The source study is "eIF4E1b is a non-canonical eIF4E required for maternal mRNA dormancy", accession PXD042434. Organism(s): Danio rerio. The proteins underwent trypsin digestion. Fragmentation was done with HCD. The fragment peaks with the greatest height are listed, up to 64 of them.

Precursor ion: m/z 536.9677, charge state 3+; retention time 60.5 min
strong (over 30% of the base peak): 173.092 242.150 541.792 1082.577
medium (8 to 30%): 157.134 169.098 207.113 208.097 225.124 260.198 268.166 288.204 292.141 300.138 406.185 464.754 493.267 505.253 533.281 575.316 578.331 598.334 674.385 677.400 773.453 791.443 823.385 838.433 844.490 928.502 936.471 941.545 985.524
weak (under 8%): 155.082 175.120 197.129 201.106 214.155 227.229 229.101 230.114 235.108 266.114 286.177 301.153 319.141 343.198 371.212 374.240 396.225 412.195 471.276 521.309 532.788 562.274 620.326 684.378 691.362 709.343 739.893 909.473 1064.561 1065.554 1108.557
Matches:
* LQTALPGHNVGFNIK (high, 99%)
PTMs: none
Molecular formula: C73H117N21O20
Precursor mass error: +1.8 ppm
Share of listed intensity explained: 63%
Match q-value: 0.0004
Protein: Elongation factor 1-alpha (eef1a1l3, Q7ZWA1)
Residues: 324-338
Protein's organism: Danio rerio
Neutral mass: 1607.881 Da
Termini: one end was not made by the enzyme
Assignments: internal-PG 155.082, internal-TA 173.092, a2 214.155, b2-NH3 225.124, internal-QT 230.114, b2 242.150, y2 260.198, internal-LPG 268.166, internal-TAL 286.177, internal-PGH 292.141, internal-QTA 301.153, internal-GFN 319.141, b3 343.198, y3 374.240, y7²⁺ 396.225, internal-PGHN 406.185, y8²⁺ 464.754, y9²⁺ 493.267, internal-PGHNV 505.253, y4 521.309, y10-NH3²⁺ 533.281, y10²⁺ 541.792, internal-PGHNVG 562.274, y5 578.331, y11²⁺ 598.334, y6 677.400, y13²⁺ 684.378, y14-NH3²⁺ 739.893, y7 791.443, y8 928.502, y9 985.524, y10-NH3 1065.554, y10 1082.577